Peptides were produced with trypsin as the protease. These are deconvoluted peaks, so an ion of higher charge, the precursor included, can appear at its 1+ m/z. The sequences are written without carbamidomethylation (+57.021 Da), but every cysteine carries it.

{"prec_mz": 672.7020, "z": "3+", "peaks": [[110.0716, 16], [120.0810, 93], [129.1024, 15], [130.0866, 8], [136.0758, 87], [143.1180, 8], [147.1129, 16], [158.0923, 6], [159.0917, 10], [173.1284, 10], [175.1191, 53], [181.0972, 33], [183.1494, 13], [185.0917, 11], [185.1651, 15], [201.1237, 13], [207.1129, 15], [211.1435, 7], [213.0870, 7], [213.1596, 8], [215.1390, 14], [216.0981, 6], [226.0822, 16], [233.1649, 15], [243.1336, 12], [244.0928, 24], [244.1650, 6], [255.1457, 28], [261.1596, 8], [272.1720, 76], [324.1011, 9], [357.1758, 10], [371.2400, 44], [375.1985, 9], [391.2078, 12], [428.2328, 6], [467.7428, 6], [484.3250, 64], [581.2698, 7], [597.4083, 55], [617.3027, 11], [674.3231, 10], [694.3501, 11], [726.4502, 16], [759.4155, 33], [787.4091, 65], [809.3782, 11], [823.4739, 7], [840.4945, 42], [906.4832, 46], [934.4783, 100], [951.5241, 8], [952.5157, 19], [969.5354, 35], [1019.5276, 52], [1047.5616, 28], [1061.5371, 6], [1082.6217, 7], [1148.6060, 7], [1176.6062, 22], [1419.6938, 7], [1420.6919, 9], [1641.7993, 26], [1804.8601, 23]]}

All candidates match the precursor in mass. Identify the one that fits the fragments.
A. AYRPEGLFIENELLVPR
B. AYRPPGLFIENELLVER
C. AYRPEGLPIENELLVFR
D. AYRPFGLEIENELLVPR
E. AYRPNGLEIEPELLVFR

A: AYRPEGLFIENELLVPR. A count of matched b and y ions gives 18 for A, 3 for B, 5 for C, 15 for D and 2 for E.

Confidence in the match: 0.99
Ion assignments:
| m/z | ion |
|---|---|
| 175.1191 | y1 |
| 272.1720 | y2 |
| 371.2400 | y3 |
| 484.3250 | y4 |
| 597.4083 | y5 |
| 726.4502 | y6 |
| 840.4945 | y7 |
| 969.5354 | y8 |
| 1082.6217 | y9 |
| 391.2078 | b3 |
| 617.3027 | b5 |
| 674.3231 | b6 |
| 787.4091 | b7 |
| 934.4783 | b8 |
| 467.7428 | b8²⁺ |
| 1047.5616 | b9 |
| 1176.6062 | b10 |
| 1419.6938 | b12 |
| 158.0923 | y1-NH3 |
| 255.1457 | y2-NH3 |
| 823.4739 | y7-NH3 |
| 951.5241 | y8-H2O |
| 952.5157 | y8-NH3 |
| 207.1129 | a2 |
| 759.4155 | a7 |
| 906.4832 | a8 |
| 1148.6060 | a10 |
| 185.1651 | internal LV-CO |
| 213.1596 | internal LV |
| 215.1390 | internal IE-CO |
| 216.0981 | internal EN-CO |
| 226.0822 | internal EN-H2O |
| 233.1649 | internal LF-CO |
| 243.1336 | internal IE |
| 244.0928 | internal EN |
| 261.1596 | internal LF |
| 357.1758 | internal IEN |
| 120.0810 | immonium F |
| 136.0758 | immonium Y |
| 1420.6919 | b12 iso1 |